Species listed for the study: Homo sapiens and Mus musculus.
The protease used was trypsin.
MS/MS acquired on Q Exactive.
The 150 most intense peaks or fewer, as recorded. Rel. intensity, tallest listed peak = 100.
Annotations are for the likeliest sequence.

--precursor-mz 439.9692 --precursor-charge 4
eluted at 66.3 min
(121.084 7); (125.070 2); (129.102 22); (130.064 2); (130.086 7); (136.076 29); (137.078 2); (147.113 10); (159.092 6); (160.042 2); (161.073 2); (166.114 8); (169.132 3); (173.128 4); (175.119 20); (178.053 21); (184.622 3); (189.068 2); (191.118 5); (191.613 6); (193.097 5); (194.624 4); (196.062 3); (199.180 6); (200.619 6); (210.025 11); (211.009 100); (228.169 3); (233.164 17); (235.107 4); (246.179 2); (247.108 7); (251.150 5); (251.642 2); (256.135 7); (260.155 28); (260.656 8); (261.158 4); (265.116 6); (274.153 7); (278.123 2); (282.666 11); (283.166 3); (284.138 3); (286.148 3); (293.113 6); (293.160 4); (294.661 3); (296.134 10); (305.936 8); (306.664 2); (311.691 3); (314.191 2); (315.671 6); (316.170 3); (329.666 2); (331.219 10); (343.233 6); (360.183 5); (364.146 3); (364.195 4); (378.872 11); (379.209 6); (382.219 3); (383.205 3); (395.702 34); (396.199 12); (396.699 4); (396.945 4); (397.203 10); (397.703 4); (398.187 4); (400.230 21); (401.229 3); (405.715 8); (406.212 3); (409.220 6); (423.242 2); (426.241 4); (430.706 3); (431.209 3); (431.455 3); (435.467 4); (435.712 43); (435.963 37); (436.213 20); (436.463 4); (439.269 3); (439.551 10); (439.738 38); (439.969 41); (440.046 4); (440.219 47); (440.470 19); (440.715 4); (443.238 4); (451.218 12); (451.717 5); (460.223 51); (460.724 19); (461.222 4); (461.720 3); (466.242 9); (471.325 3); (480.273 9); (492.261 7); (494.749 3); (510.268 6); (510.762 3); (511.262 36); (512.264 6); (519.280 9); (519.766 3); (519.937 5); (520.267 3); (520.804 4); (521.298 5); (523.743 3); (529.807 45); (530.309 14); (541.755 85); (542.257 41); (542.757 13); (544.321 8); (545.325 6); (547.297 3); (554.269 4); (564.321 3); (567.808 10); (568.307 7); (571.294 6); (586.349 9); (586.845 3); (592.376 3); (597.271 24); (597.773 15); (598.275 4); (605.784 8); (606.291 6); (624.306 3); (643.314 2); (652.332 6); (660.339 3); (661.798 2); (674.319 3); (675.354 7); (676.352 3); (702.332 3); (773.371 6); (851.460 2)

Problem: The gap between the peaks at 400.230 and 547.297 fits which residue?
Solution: They sit 147.067 apart, and that matches phenylalanine (F) (residue mass 147.068).

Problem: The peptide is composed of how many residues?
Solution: Number of residues: 13.

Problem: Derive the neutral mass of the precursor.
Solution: Subtract 1.00728 from the m/z and multiply the result by 4: 1755.848 Da.

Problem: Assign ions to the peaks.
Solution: 175.119 -> y(1) +R; 331.219 -> y(2) +R; 166.114 -> y(2)++; 294.661 -> y(4)++ +QE; 360.183 -> y(5)++ +M; 395.702 -> y(6)++ +A; 460.223 -> y(7)++ +E; 541.755 -> y(8)++ +Y; 605.784 -> y(9)++ +Q; 400.230 -> b(3) +RKD; 200.619 -> b(3)++; 547.297 -> b(4) +F; 274.153 -> b(4)++; 675.354 -> b(5) +Q; 314.191 -> y(2)-NH3; 443.238 -> y(3)-NH3; 571.294 -> y(4)-NH3; 286.148 -> y(4)-NH3++; 702.332 -> y(5)-NH3; 773.371 -> y(6)-NH3; 451.218 -> y(7)-H2O++; 597.271 -> y(9)-NH3++; 382.219 -> b(3)-H2O; 383.205 -> b(3)-NH3; 191.613 -> b(3)-H2O++; 329.666 -> b(5)-NH3++; 435.467 -> prec-H2O++++; 435.712 -> prec-NH3++++; 439.969 -> prec++++; 136.076 -> immonium Y; 137.078 -> immonium Y isotope; 435.963 -> prec-NH3++++ isotope; 436.213 -> prec-NH3++++ 2nd isotope; 436.463 -> prec-NH3++++ 3rd isotope; 440.219 -> prec++++ isotope; 440.470 -> prec++++ 2nd isotope; 451.717 -> y(7)-H2O++ isotope; 460.724 -> y(7)++ isotope; 461.222 -> y(7)++ 2nd isotope; 461.720 -> y(7)++ 3rd isotope; 542.257 -> y(8)++ isotope; 542.757 -> y(8)++ 2nd isotope; 597.773 -> y(9)-NH3++ isotope; 598.275 -> y(9)-NH3++ 2nd isotope; 606.291 -> y(9)++ isotope; 676.352 -> b(5) isotope

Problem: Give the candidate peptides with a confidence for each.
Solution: RKDFQYEAMQERR - high, 99%